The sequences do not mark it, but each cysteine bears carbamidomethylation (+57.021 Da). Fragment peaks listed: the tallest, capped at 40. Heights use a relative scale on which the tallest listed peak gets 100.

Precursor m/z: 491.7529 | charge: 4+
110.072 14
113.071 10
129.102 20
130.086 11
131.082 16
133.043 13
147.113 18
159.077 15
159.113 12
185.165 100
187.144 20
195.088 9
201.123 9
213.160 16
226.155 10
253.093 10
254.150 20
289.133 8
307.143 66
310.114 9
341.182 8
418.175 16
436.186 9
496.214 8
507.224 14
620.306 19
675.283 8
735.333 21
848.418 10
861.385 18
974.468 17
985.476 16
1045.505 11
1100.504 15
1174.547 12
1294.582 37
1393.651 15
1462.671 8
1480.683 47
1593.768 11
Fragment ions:
147.113: y1+
307.143: y2+
436.186: y3+
507.224: y4+
620.306: y5+
735.333: y6+
848.418: y7+
985.476: y8+
1100.504: y9+
1294.582: y11+
1393.651: y12+
1480.683: y13+
1593.768: y14+
213.160: b2+
129.102: y1-H2O+
130.086: y1-NH3+
289.133: y2-H2O+
418.175: y3-H2O+
1462.671: y13-H2O+
185.165: a2+
131.082: int. GT-CO
159.077: int. GT
195.088: int. GH
201.123: int. IS
253.093: int. HD
310.114: int. GHD
110.072: H immonium
133.043: C(cam) immonium
Leading candidate: VIGTISVGHDHIDLAECK, 99%
Monoisotopic mass: 1962.9833 Da; Precursor error: -0.4 ppm; Bonds covered: 14 of 17; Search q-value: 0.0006; Observed mass: 1962.982 Da

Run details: The study's record names Spodoptera frugiperda and Trichoplusia ni. Enzyme: trypsin. The peak lists were processed by MaxQuant, which moves fragments of known charge to their 1+ m/z.